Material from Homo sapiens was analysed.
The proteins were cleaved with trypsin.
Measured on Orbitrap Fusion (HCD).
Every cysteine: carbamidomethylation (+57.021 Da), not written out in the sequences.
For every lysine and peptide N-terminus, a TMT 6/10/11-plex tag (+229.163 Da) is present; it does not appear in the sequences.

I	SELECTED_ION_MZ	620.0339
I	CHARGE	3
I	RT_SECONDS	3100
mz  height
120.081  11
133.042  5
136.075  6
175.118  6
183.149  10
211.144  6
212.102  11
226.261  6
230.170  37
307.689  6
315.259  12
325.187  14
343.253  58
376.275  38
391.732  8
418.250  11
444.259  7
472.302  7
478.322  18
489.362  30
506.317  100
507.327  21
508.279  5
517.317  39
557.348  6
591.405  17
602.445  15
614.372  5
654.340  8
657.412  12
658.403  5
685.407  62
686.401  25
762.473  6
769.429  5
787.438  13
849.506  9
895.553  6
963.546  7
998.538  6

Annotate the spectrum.
y1: 376.275
y2: 489.362
y3: 602.445
y4: 762.473
y5: 849.506
y6: 963.546
b2: 418.250
b3: 517.317
b4: 614.372
b5: 685.407
b7: 895.553
a5: 657.412
internal PLN: 325.187
immonium C(cam): 133.042
tag ion: 230.170

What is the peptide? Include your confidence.
TSVPAPLNSCLLK
ID confidence: near certain, 99%